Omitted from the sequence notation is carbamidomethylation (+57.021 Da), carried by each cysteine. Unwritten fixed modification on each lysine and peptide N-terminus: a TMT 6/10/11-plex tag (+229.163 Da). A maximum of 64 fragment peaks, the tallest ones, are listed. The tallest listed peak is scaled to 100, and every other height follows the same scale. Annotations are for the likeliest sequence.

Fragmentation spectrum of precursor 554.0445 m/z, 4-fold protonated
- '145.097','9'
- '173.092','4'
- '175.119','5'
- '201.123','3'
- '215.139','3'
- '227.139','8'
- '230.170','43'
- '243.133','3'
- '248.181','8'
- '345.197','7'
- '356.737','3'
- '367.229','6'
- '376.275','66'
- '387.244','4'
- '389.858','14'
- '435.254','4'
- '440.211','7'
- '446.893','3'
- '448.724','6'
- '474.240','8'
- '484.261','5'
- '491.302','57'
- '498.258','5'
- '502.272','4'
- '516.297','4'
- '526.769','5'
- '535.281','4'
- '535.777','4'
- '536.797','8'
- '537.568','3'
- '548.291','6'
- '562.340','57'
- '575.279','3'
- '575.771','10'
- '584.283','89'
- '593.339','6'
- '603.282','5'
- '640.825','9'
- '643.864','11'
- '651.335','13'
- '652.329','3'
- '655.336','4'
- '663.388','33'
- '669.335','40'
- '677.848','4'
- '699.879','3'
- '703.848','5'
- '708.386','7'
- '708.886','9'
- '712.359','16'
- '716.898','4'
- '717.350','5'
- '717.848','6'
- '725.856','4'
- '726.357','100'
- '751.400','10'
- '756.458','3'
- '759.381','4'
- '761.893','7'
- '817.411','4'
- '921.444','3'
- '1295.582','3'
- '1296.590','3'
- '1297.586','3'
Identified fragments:
376.275 y1 +K
491.302 y2 +D
562.340 y3 +A
663.388 y4 +T
345.197 b1 +D
474.240 b2 +E
603.282 b3 +E
759.381 b4 +R
448.724 b5++ +H
498.258 b6++ +V
526.769 b7++ +G
584.283 b8++ +D
389.858 b8+++
640.825 b9++ +L
669.335 b10++ +G
726.357 b11++ +N
440.211 b5-NH3++
575.771 b8-NH3++
717.350 b11-H2O++
717.848 b11-NH3++
817.411 b13-H2O++
145.097 int TA-CO
173.092 int TA
201.123 int VT
230.170 tag ion
Assignment: DEERHVGDLGNVTADK
Confidence in the match: 0.99
Molecular formula: C87[13C]8H155N25[15N]2O33
Error: -0.0 ppm
Explained intensity: 74%
Cleavages seen: 15 of 15
Organism: Homo sapiens

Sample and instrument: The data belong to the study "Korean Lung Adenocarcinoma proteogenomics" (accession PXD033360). Organism(s): Homo sapiens. Recorded for this sample: material: lung tissue; clinical group: never-smoker lung adenocarcinoma without EGFR or ALK alteration; extract: tryptic peptides, high-pH reversed-phase fraction, global proteome; fraction: 11. Proteolysis was carried out with trypsin. Which instrument and fragmentation? Q Exactive and HCD.